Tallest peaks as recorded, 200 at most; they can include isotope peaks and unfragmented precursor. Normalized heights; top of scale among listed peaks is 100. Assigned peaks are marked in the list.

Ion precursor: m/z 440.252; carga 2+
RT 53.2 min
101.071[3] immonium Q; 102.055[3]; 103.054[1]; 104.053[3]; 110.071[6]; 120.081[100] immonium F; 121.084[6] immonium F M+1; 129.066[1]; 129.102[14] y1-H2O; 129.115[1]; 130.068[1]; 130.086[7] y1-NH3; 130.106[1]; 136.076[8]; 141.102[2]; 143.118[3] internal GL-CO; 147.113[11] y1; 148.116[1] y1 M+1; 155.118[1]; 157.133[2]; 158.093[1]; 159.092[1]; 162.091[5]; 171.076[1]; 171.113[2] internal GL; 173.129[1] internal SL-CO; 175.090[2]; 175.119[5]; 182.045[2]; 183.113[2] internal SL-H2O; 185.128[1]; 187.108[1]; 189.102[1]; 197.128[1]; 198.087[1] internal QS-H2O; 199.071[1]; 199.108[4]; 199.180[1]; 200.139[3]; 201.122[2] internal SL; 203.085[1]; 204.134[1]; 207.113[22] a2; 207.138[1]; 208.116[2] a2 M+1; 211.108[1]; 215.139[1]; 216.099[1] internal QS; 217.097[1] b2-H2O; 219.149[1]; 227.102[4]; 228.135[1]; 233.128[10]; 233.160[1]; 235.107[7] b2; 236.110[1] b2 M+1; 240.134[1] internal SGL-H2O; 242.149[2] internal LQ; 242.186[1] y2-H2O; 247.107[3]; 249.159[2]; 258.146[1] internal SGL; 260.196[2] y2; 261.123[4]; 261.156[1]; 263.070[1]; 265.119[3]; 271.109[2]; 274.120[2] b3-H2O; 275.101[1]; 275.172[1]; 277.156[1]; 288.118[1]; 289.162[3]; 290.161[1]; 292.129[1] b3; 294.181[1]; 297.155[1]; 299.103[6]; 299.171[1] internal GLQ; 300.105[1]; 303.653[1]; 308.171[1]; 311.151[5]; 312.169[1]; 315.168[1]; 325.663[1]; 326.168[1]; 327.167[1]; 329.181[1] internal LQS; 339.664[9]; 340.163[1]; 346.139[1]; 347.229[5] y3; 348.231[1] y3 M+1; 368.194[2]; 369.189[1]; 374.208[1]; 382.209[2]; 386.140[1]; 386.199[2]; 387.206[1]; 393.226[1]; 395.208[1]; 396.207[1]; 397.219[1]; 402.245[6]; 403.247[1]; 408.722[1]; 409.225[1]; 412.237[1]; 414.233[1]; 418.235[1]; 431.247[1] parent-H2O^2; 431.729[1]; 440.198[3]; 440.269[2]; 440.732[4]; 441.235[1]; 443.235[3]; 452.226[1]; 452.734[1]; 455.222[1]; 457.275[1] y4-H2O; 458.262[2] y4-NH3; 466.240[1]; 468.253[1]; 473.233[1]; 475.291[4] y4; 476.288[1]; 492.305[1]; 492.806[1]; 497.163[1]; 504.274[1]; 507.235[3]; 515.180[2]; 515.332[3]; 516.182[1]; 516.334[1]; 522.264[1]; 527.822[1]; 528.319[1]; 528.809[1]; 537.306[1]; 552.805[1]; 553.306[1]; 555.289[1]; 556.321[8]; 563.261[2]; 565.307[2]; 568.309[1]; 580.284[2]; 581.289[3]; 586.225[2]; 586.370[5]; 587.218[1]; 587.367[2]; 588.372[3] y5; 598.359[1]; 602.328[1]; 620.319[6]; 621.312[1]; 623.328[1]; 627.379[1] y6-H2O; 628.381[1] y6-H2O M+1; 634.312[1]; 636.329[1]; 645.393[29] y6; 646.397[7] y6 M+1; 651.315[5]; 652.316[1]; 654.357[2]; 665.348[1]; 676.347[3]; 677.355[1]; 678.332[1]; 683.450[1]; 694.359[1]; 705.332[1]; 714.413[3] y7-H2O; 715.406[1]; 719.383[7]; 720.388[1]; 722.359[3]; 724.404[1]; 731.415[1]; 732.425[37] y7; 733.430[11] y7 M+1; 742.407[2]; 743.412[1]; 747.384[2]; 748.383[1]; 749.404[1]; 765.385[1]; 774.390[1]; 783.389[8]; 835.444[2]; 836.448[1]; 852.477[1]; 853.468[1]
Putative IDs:
  FSGLQSLK	very high
Elemental formula: C40H66N10O12
Matched intensity: 51%
Cleavages seen: 7 of 7
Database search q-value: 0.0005
Source protein: 3-phosphoshikimate 1-carboxyvinyltransferase (aroA, A0A6N2VEU9)
Organism: Bacteroides intestinalis

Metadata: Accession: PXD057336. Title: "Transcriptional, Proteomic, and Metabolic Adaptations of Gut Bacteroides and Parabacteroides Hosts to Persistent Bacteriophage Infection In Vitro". Enzymatic digestion was performed using trypsin. Spectra from Orbitrap Exploris 480, fragmentation method HCD.